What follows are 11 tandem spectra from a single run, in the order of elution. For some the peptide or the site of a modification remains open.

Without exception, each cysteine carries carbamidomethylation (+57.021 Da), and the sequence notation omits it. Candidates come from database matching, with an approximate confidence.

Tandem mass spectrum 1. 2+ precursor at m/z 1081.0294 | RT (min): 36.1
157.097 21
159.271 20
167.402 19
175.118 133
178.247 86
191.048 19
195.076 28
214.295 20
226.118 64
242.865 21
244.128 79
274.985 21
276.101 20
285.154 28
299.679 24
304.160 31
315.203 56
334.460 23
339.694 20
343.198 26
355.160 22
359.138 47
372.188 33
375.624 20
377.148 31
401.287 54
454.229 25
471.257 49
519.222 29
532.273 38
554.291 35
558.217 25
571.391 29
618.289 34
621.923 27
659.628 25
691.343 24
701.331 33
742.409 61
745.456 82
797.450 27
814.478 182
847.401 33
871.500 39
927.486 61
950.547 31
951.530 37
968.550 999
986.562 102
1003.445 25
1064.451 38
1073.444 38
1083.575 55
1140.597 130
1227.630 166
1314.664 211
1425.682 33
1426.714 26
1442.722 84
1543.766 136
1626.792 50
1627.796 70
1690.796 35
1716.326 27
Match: VSGVQM[+15.9949]TQSSGDPGS[-18.0106]SSGILIR
Est. probability: 85%
Modifications: oxidation on M6 and dehydration on S15 | Precursor error: -1.8 ppm | Order not shown by the fragments: V1-G3, G18-I19
Matched peaks: [(968.550, "y10"), (1314.664, "y14"), (814.478, "y8"), (1227.630, "y13"), (1543.766, "y16"), (175.118, "y1"), (1140.597, "y12"), (1442.722, "y15"), (745.456, "y7"), (244.128, "b3"), (226.118, "b3-H2O"), (315.203, "a4"), (1083.575, "y11"), (401.287, "y3"), (471.257, "b5"), (359.138, "int(QM[+15.9949]T-H2O)"), (871.500, "y9"), (951.530, "y10-NH3"), (554.291, "b6-CH4SO"), (1690.796, "y17"), (618.289, "b6"), (1425.682, "y15-NH3"), (372.188, "int(SGVQ)"), (701.331, "b7-H2O"), (847.401, "b8"), (950.547, "y10-H2O"), (377.148, "int(QM[+15.9949]T)"), (571.391, "y5"), (285.154, "int(GVQ)"), (797.450, "y8-NH3"), (343.198, "b4"), (1003.445, "b10-H2O"), (454.229, "b5-NH3"), (157.097, "int(GV)"), (276.101, "int(QM[+15.9949])")]

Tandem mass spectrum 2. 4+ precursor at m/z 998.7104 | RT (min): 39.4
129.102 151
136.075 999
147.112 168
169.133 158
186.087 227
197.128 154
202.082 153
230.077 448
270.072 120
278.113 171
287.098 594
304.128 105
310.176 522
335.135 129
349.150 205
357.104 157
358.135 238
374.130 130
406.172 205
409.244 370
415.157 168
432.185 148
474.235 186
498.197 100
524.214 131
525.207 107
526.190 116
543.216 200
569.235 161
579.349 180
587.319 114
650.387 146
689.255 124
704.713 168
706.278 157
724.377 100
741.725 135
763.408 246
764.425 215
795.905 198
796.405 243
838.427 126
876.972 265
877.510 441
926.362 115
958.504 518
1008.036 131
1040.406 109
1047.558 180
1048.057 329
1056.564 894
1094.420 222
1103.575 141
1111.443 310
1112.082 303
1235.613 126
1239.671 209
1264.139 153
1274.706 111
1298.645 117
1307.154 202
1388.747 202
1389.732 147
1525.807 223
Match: not identified

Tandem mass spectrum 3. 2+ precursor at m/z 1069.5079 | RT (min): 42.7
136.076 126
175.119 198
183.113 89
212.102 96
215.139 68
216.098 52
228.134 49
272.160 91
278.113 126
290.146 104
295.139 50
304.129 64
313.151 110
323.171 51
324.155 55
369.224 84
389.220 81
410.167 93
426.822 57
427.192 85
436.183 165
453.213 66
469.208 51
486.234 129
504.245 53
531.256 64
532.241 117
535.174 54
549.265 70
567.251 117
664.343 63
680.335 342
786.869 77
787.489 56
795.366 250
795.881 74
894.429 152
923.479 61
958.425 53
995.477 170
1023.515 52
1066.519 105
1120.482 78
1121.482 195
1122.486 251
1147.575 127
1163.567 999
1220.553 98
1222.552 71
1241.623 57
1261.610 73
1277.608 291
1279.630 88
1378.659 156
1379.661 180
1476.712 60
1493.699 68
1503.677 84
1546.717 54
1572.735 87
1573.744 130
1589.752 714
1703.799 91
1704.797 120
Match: unassigned

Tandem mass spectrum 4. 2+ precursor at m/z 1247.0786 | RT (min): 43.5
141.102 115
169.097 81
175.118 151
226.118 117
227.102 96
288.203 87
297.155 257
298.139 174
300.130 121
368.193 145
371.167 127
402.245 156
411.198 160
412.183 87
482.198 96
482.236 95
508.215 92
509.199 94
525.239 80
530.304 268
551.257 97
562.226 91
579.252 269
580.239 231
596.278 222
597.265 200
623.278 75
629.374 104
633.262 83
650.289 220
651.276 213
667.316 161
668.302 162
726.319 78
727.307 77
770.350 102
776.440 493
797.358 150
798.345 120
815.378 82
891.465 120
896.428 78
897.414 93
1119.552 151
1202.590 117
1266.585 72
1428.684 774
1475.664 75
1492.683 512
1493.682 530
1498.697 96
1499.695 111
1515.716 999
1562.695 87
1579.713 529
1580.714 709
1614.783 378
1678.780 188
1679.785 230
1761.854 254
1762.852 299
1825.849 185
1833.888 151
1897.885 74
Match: APQANN[+0.9840]AFVSPEM[+15.9949]NNDFVQNLR
Est. probability: 80%
Could also be: APQAN[+0.9840]NAFVSPEM[+15.9949]NNDFVQNLR 5%
The site of the modification is ambiguous.
Matched peaks (best match): [(1515.716, "y13-CH4SO"), (1428.684, "y12-CH4SO"), (1580.714, "y13 13C"), (1493.682, "y12 13C"), (1579.713, "y13"), (1492.683, "y12"), (776.440, "y6"), (1614.783, "y14-CH4SO"), (1762.852, "y15-CH4SO 13C"), (579.252, "b6-H2O"), (530.304, "y4"), (297.155, "b3"), (1761.854, "y15-CH4SO"), (580.239, "b6-NH3"), (1679.785, "y14 13C"), (650.289, "b7-H2O"), (651.276, "b7-NH3"), (597.265, "b6"), (1678.780, "y14"), (1825.849, "y15"), (668.302, "b7"), (411.198, "int(PQAN)"), (402.245, "y3"), (1119.552, "y9"), (175.118, "y1"), (797.358, "b8-H2O"), (368.193, "b4"), (891.465, "y7"), (798.345, "b8-NH3"), (226.118, "int(PQ)"), (1202.590, "y10-CH4SO"), (141.102, "a2"), (629.374, "y5"), (227.102, "int(PE)"), (482.236, "b5"), (897.414, "b9-NH3"), (1562.695, "y13-NH3"), (288.203, "y2"), (815.378, "b8"), (169.097, "b2"), (896.428, "b9-H2O"), (1475.664, "y12-NH3"), (1266.585, "y10")]

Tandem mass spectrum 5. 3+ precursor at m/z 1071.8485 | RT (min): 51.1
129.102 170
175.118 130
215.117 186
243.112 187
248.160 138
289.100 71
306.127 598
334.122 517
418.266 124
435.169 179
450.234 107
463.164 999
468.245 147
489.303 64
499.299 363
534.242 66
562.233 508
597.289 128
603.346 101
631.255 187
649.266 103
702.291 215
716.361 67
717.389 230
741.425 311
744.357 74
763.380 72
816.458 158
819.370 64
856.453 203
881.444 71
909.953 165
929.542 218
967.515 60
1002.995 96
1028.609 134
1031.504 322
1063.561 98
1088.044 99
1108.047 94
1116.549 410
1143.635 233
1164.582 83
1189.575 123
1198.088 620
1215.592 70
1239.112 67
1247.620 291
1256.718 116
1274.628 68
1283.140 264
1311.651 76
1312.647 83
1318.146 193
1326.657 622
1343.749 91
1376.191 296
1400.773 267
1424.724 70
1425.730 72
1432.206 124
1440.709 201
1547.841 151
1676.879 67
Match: [+26.0157]-CFEVSAVYGLGWGHVFNHRDDLEPINR
Est. probability: 90%
Modifications: an acetaldehyde adduct on the N-terminus | Precursor error: -0.4 ppm | Order not shown by the fragments: C1-F2, H14-V15, F16-D20, L22-E23, P24-N26
Matched peaks: [(463.164, "b3"), (1326.657, "y23++"), (1198.088, "y20++"), (306.127, "a2"), (334.122, "b2"), (562.233, "b4"), (1116.549, "y19++"), (499.299, "y4"), (1031.504, "y17++"), (741.425, "y6"), (1376.191, "y24++"), (1247.620, "y21++"), (1283.140, "y22++"), (702.291, "b6-H2O"), (856.453, "y7"), (1440.709, "y25++"), (1318.146, "y23-NH3++"), (631.255, "b5-H2O"), (435.169, "a3"), (909.953, "y15++"), (175.118, "y1"), (1432.206, "y25-NH3++"), (1189.575, "y20-NH3++"), (649.266, "b5"), (1088.044, "y18++"), (1002.995, "y16++"), (1108.047, "y19-NH3++"), (763.380, "y12++"), (881.444, "y14++"), (1274.628, "y22-NH3++"), (1239.112, "y21-NH3++"), (534.242, "a4"), (819.370, "b7")]

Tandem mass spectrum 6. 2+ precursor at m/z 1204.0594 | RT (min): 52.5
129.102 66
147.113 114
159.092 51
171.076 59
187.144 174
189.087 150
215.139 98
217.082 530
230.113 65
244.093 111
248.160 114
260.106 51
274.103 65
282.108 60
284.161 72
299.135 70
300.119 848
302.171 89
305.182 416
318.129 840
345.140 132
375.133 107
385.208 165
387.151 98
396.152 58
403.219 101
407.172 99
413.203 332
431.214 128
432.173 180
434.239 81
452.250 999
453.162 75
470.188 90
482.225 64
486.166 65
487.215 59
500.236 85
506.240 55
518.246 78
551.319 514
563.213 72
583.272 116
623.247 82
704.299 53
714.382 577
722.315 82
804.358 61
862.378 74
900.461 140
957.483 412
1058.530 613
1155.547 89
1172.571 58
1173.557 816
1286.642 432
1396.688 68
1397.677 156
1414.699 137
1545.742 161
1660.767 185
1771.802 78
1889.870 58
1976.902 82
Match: SETISTQDMQLN[+0.9840]TGWYVFGTK
Est. probability: 99%
Modifications: deamidation on N12 | Precursor error: -0.3 ppm | Order not shown by the fragments: S1-E2, T6-Q7
Matched peaks: [(452.250, "y4"), (300.119, "b3-H2O"), (318.129, "b3"), (1173.557, "y10"), (1058.530, "y9"), (714.382, "y6"), (217.082, "b2"), (551.319, "y5"), (1286.642, "y11"), (305.182, "y3"), (957.483, "y8"), (413.203, "b4-H2O"), (1660.767, "y14"), (432.173, "int(STQD)"), (187.144, "int(TI-CO)"), (1545.742, "y13"), (1397.677, "y12-NH3"), (189.087, "a2"), (900.461, "y7"), (1414.699, "y12"), (345.140, "int(TQD)"), (431.214, "b4"), (147.113, "y1"), (248.160, "y2"), (244.093, "int(QD)"), (375.133, "int(QDM)"), (403.219, "a4"), (407.172, "int(GWY)"), (215.139, "int(TI)"), (1155.547, "y10-H2O"), (302.171, "int(TIS)"), (500.236, "b5-H2O"), (1976.902, "y17"), (434.239, "y4-H2O"), (518.246, "b5"), (1771.802, "y15-NH3"), (862.378, "b8"), (284.161, "int(TIS-H2O)"), (1396.688, "y12-H2O"), (129.102, "y1-H2O"), (230.113, "int(TQ)"), (274.103, "int(N[+0.9840]TG)"), (1889.870, "y16"), (506.240, "int(GWYV)"), (260.106, "int(MQ)"), (159.092, "immonium W")]

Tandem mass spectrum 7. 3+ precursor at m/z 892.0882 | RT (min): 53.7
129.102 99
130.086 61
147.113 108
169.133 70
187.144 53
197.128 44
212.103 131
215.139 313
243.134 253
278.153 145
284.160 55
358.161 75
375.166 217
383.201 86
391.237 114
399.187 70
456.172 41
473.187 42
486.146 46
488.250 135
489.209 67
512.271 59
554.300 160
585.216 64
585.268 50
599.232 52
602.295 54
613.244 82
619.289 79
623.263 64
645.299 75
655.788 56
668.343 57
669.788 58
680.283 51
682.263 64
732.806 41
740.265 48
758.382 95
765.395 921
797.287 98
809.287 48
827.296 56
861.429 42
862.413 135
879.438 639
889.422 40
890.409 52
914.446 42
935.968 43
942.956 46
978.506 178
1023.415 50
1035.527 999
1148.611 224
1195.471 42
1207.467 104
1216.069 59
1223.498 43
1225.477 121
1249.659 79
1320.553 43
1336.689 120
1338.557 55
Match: IEDDGSVSPVSDISTLGVNPNYLMK with an aluminium ion in place of three protons (+23.958 Da); the site is not settled
Est. probability: 90%
Matched peaks: [(1035.527, "y9"), (765.395, "y6"), (879.438, "y7"), (215.139, "a2"), (243.134, "b2"), (1148.611, "y10"), (375.166, "int(PNY)"), (978.506, "y8"), (554.300, "y4"), (278.153, "y2"), (862.413, "y7-NH3"), (488.250, "int(PNYL)"), (212.103, "int(NP)"), (1225.477, "b12"), (1336.689, "y12"), (391.237, "y3"), (147.113, "y1"), (1207.467, "b12-H2O"), (129.102, "y1-H2O"), (383.201, "y6++"), (1249.659, "y11"), (619.289, "int(PNYLM)"), (358.161, "b3"), (399.187, "int(PVSD)"), (169.133, "int(PV-CO)"), (489.209, "int(NPNY)"), (130.086, "y1-NH3"), (512.271, "int(PVSDI)"), (668.343, "y5"), (827.296, "b8"), (284.160, "int(VSP)"), (1338.557, "b13"), (1023.415, "b10"), (740.265, "b7"), (809.287, "b8-H2O"), (197.128, "int(PV)"), (1320.553, "b13-H2O")]

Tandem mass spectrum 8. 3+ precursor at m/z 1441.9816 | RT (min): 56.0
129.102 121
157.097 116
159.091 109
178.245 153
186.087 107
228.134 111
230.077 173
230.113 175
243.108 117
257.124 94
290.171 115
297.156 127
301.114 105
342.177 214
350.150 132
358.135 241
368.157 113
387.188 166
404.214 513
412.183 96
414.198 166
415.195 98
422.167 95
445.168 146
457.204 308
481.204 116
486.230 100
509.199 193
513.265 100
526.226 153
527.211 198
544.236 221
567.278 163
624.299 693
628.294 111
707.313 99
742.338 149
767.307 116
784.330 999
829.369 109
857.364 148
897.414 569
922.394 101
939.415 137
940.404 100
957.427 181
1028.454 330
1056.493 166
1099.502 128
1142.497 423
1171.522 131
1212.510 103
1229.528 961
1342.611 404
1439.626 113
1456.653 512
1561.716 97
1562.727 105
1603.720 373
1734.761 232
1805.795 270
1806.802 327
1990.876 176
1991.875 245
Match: VGANDSPTSQVDNDNKYWITQGQAMFNLSNMLCGYNE[+14.0157]K
Est. probability: 90%
Modifications: methylation on E37 | Precursor error: -1.8 ppm | Order not shown by the fragments: V1-G2, P7-T8, N13-Y17, I19-Q21, G22-A24, E37-K38
Matched peaks: [(784.330, "y6"), (1229.528, "y10"), (624.299, "y5"), (897.414, "y7"), (404.214, "y3"), (1456.653, "y12"), (1142.497, "y9"), (1342.611, "y11"), (1603.720, "y13"), (1028.454, "y8"), (1806.802, "b17 13C"), (457.204, "b5"), (1805.795, "b17"), (1991.875, "b18"), (358.135, "int(GAND)"), (1734.761, "y14"), (544.236, "b6"), (342.177, "b4"), (527.211, "b6-NH3"), (957.427, "b10"), (1990.876, "y17"), (230.113, "int(TQ)"), (230.077, "int(ND)"), (1056.493, "b11"), (387.188, "y3-NH3"), (414.198, "int(PTSQ)"), (567.278, "y4"), (526.226, "b6-H2O"), (742.338, "b8"), (939.415, "b10-H2O"), (350.150, "int(YW)"), (1171.522, "b12"), (129.102, "a2"), (243.108, "int(GAN)"), (157.097, "b2"), (767.307, "y6-NH3"), (290.171, "y2"), (1439.626, "y12-NH3"), (628.294, "int(PTSQVD)"), (228.134, "b3"), (159.091, "immonium W"), (829.369, "b9"), (186.087, "int(AN)"), (301.114, "int(AND)"), (1212.510, "y10-NH3"), (513.265, "int(PTSQV)"), (940.404, "b10-NH3"), (415.195, "int(TQGQ)"), (257.124, "int(GQA)")]

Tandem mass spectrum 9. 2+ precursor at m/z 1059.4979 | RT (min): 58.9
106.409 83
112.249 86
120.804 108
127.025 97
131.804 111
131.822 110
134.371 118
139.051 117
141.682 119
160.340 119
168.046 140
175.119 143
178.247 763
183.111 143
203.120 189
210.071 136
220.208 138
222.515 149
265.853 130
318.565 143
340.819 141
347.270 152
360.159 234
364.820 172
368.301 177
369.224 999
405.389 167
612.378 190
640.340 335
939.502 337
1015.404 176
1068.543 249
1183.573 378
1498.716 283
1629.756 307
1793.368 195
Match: VMELM[+15.9949]DTVDEWIQE[+14.0157]PPR
Est. probability: 75%
Could also be: VM[+15.9949]ELMDTVDEWIQE[+14.0157]PPR 15%
The site of the modification is ambiguous.
Matched peaks (best match): [(369.224, "y3"), (1183.573, "y9"), (939.502, "y7"), (640.340, "y5"), (1498.716, "y12"), (1068.543, "y8"), (360.159, "b3"), (203.120, "a2"), (175.119, "y1")]

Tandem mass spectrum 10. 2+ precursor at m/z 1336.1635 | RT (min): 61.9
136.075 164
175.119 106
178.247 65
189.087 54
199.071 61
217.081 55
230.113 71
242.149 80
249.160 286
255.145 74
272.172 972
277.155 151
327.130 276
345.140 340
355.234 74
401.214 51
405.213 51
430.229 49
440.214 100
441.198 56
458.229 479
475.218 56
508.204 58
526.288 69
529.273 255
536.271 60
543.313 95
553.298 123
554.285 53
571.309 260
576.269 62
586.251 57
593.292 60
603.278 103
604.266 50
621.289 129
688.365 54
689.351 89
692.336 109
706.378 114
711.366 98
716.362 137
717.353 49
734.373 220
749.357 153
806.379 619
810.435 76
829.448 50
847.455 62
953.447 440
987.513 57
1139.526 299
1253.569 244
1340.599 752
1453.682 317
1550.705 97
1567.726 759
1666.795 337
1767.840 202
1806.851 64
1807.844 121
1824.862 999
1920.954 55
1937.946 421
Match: YIN[+0.9840]TQLLGTVNLSNWFGGYAGEPR
Est. probability: 90%
Could also be: YINTQ[+0.9840]LLGTVNLSNWFGGYAGEPR 5%
The site of the modification is ambiguous.
Modifications: deamidation on N3 | Precursor error: +1.7 ppm | Order not shown by the fragments: Y1-I2, N3-Q5, A20-G21
Matched peaks (best match): [(1824.862, "y17"), (272.172, "y2"), (1567.726, "y14"), (1340.599, "y12"), (806.379, "y8"), (953.447, "y9"), (1937.946, "y18"), (345.140, "int(N[+0.9840]TQ)"), (1666.795, "y15"), (1453.682, "y13"), (1139.526, "y10"), (249.160, "a2"), (327.130, "int(N[+0.9840]TQ-H2O)"), (529.273, "y5"), (1253.569, "y11"), (734.373, "b6"), (1767.840, "y16"), (136.075, "immonium Y"), (749.357, "y7"), (277.155, "b2"), (716.362, "b6-H2O"), (621.289, "b5"), (1807.844, "y17-NH3"), (706.378, "a6"), (692.336, "y6"), (175.119, "y1"), (603.278, "b5-H2O"), (1550.705, "y14-NH3"), (242.149, "int(QL)"), (255.145, "y2-NH3"), (355.234, "int(QLL)"), (230.113, "int(TQ)"), (1806.851, "y17-H2O"), (847.455, "b7"), (199.071, "int(N[+0.9840]T-H2O)"), (593.292, "a5"), (987.513, "b9-H2O"), (475.218, "b4-H2O"), (217.081, "int(N[+0.9840]T)"), (189.087, "int(N[+0.9840]T-CO)"), (401.214, "y3"), (829.448, "b7-H2O"), (604.266, "b5-NH3")]

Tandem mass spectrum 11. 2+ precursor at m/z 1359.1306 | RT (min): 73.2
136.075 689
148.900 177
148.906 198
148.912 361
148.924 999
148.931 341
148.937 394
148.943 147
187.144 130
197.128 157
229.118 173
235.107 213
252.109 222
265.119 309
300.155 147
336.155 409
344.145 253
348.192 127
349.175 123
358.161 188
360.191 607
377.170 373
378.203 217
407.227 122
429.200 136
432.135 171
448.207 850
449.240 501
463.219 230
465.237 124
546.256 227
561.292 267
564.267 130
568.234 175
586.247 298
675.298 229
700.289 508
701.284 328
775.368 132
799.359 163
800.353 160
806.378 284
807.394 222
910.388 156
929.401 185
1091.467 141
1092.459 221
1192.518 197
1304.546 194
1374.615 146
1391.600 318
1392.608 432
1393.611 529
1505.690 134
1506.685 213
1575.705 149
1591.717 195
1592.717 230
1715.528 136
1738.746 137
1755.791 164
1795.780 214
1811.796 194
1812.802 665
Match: LTYALDEVGYSIAQ[+0.9840]TYEVNHTEEA
Est. probability: 95%
Modifications: deamidation on Q14 | Precursor error: +2.7 ppm | Order not shown by the fragments: L1-Y3, L5-V8, A13-Q14, Y16-E17, H20-A24
Matched peaks: [(136.075, "immonium Y"), (1812.802, "y16"), (360.191, "b3-H2O"), (1393.611, "y12 13C"), (700.289, "y6"), (449.240, "b4"), (1392.608, "y12"), (336.155, "int(TYA)"), (586.247, "y5"), (344.145, "int(DEV)"), (1592.717, "y14"), (463.219, "int(YALD)"), (378.203, "b3"), (1795.780, "y16-NH3"), (1506.685, "y13 13C"), (1192.518, "y10"), (1304.546, "y11-NH3"), (358.161, "int(LDE)"), (568.234, "y5-H2O"), (1755.791, "y15"), (799.359, "y7"), (197.128, "b2-H2O"), (910.388, "y8-H2O"), (1575.705, "y14-NH3"), (300.155, "int(ALD)"), (1091.467, "y9"), (1738.746, "y15-NH3"), (429.200, "int(ALDE)"), (1505.690, "y13"), (187.144, "a2"), (348.192, "int(YAL)")]

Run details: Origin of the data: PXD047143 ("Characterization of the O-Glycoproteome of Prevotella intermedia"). The material is from Prevotella intermedia ATCC 25611 = DSM 20706. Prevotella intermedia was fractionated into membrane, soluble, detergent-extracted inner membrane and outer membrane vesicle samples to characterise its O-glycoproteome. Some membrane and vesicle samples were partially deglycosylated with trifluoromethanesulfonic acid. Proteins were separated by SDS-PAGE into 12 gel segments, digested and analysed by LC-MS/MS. Experimental condition: strain: ATCC 25611. Cleavage enzyme: trypsin. The measurements were made on Orbitrap Fusion Lumos.